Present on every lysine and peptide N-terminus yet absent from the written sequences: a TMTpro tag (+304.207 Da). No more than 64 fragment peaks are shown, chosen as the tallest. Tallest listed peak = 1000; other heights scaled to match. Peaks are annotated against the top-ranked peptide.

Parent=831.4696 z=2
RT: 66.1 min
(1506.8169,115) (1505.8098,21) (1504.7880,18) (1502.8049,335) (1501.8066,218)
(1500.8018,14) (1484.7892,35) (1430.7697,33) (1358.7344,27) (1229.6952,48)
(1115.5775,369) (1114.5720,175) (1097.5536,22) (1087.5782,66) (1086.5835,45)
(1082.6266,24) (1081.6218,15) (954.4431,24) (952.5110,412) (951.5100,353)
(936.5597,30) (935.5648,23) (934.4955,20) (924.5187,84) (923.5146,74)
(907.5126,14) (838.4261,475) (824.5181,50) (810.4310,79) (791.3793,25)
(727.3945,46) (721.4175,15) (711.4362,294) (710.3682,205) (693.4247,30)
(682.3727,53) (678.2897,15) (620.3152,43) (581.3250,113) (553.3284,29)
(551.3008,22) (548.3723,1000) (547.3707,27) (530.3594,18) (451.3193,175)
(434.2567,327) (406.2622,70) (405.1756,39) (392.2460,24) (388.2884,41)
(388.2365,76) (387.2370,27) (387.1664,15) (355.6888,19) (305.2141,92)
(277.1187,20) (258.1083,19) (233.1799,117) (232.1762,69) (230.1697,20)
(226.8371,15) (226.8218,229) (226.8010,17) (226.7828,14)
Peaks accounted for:
258.1083,internal-EQ
277.1187,internal-FE
305.2141,intact tag
387.1664,internal-FEQ-H2O
405.1756,internal-FEQ
406.2622,a(1)
434.2567,b(1)
451.3193,y(1)
530.3594,y(2)-H2O
548.3723,y(2)
553.3284,a(2)
581.3250,b(2)
682.3727,a(3)
693.4247,y(3)-H2O
710.3682,b(3)
711.4362,y(3)
810.4310,a(4)
824.5181,y(4)
838.4261,b(4)
923.5146,a(5)
924.5187,a(5) iso1
951.5100,b(5)
952.5110,b(5) iso1
1081.6218,y(6)
1086.5835,a(6)
1097.5536,b(6)-NH3
1114.5720,b(6)
Top candidate: EFEQIYPK 0.99
Mods: only the fixed ones; Chemical formula: C66[13C]14H122N12[15N]4O21; Theoretical neutral mass: 1660.9322 Da; Precursor mass error: -4.5 ppm; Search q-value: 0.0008; Precursor neutral mass: 1660.925 Da

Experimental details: Protease: trypsin. Instrument: Orbitrap Fusion Lumos.